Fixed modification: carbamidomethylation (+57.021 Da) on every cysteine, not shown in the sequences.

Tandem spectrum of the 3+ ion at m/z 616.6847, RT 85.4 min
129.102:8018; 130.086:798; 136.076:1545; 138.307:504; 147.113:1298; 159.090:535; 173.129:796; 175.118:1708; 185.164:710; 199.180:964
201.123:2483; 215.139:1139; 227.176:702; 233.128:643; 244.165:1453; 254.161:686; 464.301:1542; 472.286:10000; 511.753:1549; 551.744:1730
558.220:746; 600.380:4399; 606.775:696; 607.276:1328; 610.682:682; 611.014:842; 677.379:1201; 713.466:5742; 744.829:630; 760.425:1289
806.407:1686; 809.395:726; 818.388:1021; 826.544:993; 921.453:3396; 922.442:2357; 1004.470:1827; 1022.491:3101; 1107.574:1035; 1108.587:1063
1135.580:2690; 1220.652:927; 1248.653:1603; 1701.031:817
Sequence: RPYLFEDTIIKPISR
Conf.: 0.99
Also possible: none in contention
Mods: none; Calculated mass: 1847.0305 Da; Precursor mass error: +0.9 ppm; Share of listed intensity explained: 67%; Bond coverage: 9 of 14; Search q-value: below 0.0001; Protein match: Glycosyltransferase (BATR1942_14760, A0ABM5M178); Species: Bacillus atrophaeus; Observed mass: 1847.032 Da; Residues the ladder does not order: R1-P2, Y3-F5, P12-S14
Fragment assignments:
175.12,y1
472.29,y4
600.38,y5
713.47,y6
826.54,y7
464.30,y8++
254.16,b2
677.38,b5
806.41,b6
921.45,b7
1022.49,b8
511.75,b8++
1135.58,b9
1248.65,b10
1004.47,b8-H2O
1107.57,a9
610.68,precursor-H2O+++
611.01,precursor-NH3+++
173.13,internal IS-CO
199.18,internal II-CO
201.12,internal IS
215.14,internal TI
227.18,internal II
136.08,imm(Y)
1108.59,a9 isotope

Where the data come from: Taxon: Bacillus atrophaeus ATCC 9372. Sample conditions: strain: ATCC 9372; material: spores; extract: SDS-PAGE single band, trypsin digest. Digested with trypsin. The instrument used was Q Exactive HF.